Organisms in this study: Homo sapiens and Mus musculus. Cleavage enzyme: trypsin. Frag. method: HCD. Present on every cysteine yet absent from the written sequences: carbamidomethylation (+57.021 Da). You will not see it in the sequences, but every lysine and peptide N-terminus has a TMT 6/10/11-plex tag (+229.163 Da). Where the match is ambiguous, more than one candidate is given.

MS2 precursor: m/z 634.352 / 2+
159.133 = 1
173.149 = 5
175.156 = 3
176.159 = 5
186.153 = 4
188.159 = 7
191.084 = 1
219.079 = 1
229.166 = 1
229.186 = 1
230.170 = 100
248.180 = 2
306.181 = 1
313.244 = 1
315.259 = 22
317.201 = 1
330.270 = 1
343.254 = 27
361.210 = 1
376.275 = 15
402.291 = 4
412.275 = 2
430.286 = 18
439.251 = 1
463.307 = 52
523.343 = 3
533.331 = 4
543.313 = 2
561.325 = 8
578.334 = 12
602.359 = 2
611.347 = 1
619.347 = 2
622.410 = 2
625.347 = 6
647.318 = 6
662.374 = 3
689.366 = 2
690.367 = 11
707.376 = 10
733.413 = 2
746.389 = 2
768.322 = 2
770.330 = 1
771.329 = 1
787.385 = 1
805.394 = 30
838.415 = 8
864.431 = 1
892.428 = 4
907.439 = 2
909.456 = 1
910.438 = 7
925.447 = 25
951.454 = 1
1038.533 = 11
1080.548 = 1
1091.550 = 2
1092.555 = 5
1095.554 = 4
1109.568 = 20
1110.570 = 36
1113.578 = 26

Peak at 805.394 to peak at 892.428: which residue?
A difference of 87.034 is observed; it matches serine (S), residue mass 87.032.

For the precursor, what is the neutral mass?
That works out to 1266.689 Da: (m/z − 1.00728) × 2.

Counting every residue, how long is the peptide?
Residues: 7.

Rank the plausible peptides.
LSMEDSK
Match confidence: 0.99

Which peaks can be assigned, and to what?
230.17 whole tag, 463.31 y2, 805.39 b5, 343.25 b1, 925.45 y6, 315.26 a1, 430.29 b2, 376.28 y1, 578.33 y3, 690.37 b4, 707.38 y4, 838.42 y5, 561.33 b3, 625.35 p-H2O(2+), 533.33 a3, 892.43 b6, 402.29 a2, 662.37 a4, 907.44 y6-H2O, 412.28 b2-H2O, 543.31 b3-H2O, 689.37 y4-H2O, 191.08 internal SM-CO, 864.43 a6, 219.08 internal SM, 787.39 b5-H2O

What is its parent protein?
Regulation of nuclear pre-mRNA domain-containing protein 1B (RPRD1B, Q9NQG5, Homo sapiens), residues 127 to 133 (shared; other genes: 1).

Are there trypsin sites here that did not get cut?
There are none.

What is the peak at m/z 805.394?
The signal at m/z 805.394 is annotated b5: the first 5 residues (LSMED), charge 1+.